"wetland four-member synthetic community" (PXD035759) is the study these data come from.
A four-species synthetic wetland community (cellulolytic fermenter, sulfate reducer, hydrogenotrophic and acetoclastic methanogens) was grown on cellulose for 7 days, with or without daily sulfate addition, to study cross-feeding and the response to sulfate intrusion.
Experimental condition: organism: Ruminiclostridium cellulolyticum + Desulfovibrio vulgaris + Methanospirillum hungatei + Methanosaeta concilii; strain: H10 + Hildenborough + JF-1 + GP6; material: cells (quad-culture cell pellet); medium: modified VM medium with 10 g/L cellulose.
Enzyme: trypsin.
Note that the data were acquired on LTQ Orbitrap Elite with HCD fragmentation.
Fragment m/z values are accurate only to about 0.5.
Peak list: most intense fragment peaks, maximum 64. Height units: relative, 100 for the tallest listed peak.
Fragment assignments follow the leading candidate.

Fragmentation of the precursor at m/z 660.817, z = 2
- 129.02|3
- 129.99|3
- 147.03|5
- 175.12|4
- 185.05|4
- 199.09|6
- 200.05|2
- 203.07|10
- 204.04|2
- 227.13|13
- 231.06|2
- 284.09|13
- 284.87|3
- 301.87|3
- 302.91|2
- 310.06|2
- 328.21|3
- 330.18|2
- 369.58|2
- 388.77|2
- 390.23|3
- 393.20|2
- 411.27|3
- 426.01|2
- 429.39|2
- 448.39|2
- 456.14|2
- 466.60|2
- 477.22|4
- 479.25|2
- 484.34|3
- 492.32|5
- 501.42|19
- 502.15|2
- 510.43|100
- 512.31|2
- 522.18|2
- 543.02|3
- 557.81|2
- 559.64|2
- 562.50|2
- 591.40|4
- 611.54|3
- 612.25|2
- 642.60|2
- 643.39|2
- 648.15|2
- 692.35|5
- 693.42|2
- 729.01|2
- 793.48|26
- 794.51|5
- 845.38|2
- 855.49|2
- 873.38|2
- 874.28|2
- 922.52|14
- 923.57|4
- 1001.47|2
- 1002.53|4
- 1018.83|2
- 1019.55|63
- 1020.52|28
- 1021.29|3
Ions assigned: 129.02 y1-H2O | 147.03 y1 | 175.12 a2 | 185.05 b2-H2O | 203.07 b2 | 284.09 b3-H2O | 390.23 y4 | 477.22 y5 | 501.42 y10-H2O²⁺ | 510.43 y10²⁺ | 591.40 y6 | 692.35 y7 | 693.42 y7 M+1 | 793.48 y8 | 794.51 y8 M+1 | 922.52 y9 | 923.57 y9 M+1 | 1002.53 y10-NH3 | 1019.55 y10 | 1020.52 y10 M+1
Proposed sequence: DSVPETTNSSGVK
Confidence: 99%
Chemical formula: C53H89N15O24
Calculated monoisotopic mass: 1319.6205 Da
Backbone bonds with an ion: 9 of 12
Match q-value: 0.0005
Protein match: PA14 domain protein (Ccel_2403, B8I5J7)
Residues: 949-961
Protein's organism: Ruminiclostridium cellulolyticum
Neutral mass: 1319.619 Da
Stretches of unproven order: D1-S2, S10-V12